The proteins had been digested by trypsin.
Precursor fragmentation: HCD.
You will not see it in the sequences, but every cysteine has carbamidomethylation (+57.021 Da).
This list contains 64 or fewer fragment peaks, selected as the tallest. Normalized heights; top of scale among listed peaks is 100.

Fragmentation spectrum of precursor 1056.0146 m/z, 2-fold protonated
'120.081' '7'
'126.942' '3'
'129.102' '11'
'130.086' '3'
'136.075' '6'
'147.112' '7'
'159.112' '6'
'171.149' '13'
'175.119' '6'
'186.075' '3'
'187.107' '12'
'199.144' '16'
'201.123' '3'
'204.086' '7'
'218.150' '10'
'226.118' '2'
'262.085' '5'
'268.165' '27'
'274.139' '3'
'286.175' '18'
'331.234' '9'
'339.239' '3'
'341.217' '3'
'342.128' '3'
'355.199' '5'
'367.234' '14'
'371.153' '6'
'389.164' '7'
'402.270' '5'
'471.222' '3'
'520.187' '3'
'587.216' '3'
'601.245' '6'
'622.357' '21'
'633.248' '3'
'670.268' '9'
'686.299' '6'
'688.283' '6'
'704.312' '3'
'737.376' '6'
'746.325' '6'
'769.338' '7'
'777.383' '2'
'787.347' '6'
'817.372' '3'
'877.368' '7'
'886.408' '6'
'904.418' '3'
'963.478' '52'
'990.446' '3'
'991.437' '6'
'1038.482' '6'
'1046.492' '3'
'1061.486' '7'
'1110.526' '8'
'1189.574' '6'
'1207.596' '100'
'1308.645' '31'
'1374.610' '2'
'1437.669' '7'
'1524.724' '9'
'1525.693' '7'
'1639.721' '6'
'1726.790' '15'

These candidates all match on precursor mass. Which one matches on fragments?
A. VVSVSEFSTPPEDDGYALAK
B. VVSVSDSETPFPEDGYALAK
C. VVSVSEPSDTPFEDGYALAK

Candidate B: VVSVSDSETPFPEDGYALAK. b and y ions matched in the spectrum: 10 for A, 17 for B and 11 for C.

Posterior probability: 0.99
Ion assignments: [(1207.596, "y11"), (963.478, "y9"), (1308.645, "y12"), (268.165, "b3-H2O"), (622.357, "y6"), (286.175, "b3"), (199.144, "b2"), (1726.790, "y16"), (367.234, "b4-H2O"), (171.149, "a2"), (187.107, "internal VS"), (129.102, "y1-H2O"), (218.150, "y2"), (1524.724, "y14"), (331.234, "y3"), (1110.526, "y10"), (1437.669, "y13"), (120.081, "F immonium"), (389.164, "internal SVSD"), (147.112, "y1"), (886.408, "b9-H2O"), (159.112, "internal VS-CO"), (1639.721, "y15"), (136.075, "Y immonium"), (737.376, "y7"), (1189.574, "y11-H2O"), (402.270, "y4"), (201.123, "y2-NH3"), (633.248, "internal PEDGYA"), (904.418, "b9"), (471.222, "internal PFPE"), (342.128, "internal PED"), (274.139, "internal SVS"), (130.086, "y1-NH3")]